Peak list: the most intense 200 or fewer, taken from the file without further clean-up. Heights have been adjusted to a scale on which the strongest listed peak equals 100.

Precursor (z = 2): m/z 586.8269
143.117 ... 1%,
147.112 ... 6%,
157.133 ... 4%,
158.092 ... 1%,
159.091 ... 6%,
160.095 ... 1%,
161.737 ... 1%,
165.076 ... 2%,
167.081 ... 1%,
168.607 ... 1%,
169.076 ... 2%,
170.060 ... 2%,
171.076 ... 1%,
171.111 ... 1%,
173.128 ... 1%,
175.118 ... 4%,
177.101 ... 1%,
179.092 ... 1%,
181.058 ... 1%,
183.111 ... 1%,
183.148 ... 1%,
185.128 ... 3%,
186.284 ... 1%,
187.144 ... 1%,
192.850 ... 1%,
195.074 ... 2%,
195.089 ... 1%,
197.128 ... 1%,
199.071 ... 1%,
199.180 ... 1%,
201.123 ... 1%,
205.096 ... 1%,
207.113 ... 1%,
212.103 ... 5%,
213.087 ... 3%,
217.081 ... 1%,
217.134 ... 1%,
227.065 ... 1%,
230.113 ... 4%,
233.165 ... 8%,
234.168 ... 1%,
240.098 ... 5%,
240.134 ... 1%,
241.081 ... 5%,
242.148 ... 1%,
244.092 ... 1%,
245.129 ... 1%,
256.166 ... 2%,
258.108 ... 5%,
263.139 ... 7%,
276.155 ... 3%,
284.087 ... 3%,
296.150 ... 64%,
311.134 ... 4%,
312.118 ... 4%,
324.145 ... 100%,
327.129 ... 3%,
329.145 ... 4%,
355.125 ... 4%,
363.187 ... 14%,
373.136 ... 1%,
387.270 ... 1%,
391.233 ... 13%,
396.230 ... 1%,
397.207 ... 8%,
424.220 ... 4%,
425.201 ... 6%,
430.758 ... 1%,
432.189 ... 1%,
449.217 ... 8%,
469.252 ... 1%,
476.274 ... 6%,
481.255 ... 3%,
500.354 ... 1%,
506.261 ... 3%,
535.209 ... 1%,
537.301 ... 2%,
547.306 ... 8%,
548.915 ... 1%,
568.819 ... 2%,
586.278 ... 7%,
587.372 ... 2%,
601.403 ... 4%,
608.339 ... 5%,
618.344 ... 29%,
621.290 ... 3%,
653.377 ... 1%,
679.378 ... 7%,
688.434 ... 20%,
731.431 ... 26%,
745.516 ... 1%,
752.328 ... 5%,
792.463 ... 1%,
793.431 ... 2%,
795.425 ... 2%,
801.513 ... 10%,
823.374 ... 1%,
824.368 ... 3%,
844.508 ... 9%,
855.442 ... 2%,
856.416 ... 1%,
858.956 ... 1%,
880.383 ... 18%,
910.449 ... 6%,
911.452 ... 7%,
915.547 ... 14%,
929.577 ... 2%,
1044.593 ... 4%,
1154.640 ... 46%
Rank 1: QEALLAAISEK 99%
Modifications: none
Molecular formula: C51H89N13O18
Calculated mass: 1171.6449 Da
Precursor error: -4.8 ppm
Backbone bonds with an ion: 10 of 10
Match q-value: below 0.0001
Precursor neutral mass: 1171.639 Da
Annotated peaks: 147.112 [y1] | 276.155 [y2] | 363.187 [y3] | 476.274 [y4] | 547.306 [y5] | 618.344 [y6] | 731.431 [y7] | 844.508 [y8] | 915.547 [y9] | 1044.593 [y10] | 258.108 [b2] | 329.145 [b3] | 240.098 [b2-H2O] | 241.081 [b2-NH3] | 311.134 [b3-H2O] | 312.118 [b3-NH3] | 424.220 [b4-H2O] | 425.201 [b4-NH3] | 537.301 [b5-H2O] | 608.339 [b6-H2O] | 679.378 [b7-H2O] | 792.463 [b8-H2O] | 230.113 [a2] | 256.166 [int(LAA)]

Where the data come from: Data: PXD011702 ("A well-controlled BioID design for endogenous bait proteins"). The biological source of the sample is Homo sapiens. Sample conditions: strain: HCT116; material: cells; treatment: doxorubicin and biotin; dose: doxorubicin 1 µM; biotin 50 µM; time: 24 h; medium: McCoy's 5A with dialyzed FBS; extract: streptavidin enrichment of biotinylated proteins. Digested with trypsin. The experiment used Q Exactive as its mass spectrometer. Processing: isotope clusters collapsed and converted to charge 1; other peaks left as measured.